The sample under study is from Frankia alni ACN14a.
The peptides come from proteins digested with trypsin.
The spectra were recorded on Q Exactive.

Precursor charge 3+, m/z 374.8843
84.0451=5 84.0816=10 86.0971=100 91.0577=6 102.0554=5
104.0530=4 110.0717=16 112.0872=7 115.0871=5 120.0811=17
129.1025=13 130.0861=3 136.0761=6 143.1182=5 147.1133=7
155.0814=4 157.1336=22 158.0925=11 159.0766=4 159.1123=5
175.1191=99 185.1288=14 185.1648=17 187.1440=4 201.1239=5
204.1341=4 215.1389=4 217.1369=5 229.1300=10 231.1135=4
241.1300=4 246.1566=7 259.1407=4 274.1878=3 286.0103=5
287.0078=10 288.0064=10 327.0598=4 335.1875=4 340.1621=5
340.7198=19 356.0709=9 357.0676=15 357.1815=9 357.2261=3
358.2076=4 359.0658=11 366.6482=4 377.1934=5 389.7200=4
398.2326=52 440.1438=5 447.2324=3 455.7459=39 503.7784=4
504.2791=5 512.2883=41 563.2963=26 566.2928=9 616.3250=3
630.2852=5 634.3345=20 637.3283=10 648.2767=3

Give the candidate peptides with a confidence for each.
1. VLDDRLHVR (near certain, 99%)

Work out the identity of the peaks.
86.10 = Imm-L/I, 110.07 = Imm-H, 112.09 = Imm-R-NH3, 158.09 = y1-NH3, 175.12 = y1, 185.16 = a2, 274.19 = y2, 340.72 = y5++, 389.72 = y6-NH3++, 398.23 = y6++, 447.23 = y7-NH3++, 455.75 = y7++, 503.78 = y8-NH3++, 512.29 = y8++

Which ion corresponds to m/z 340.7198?
m/z 340.7198 represents y5++, namely the last 5 residues (RLHVR), charge 2+.

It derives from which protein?
DUF445 domain-containing protein (FRAAL4400, Q0RHI4), residues 190 to 198.

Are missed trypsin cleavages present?
The missed-cleavage count is 1, with no cut after R5.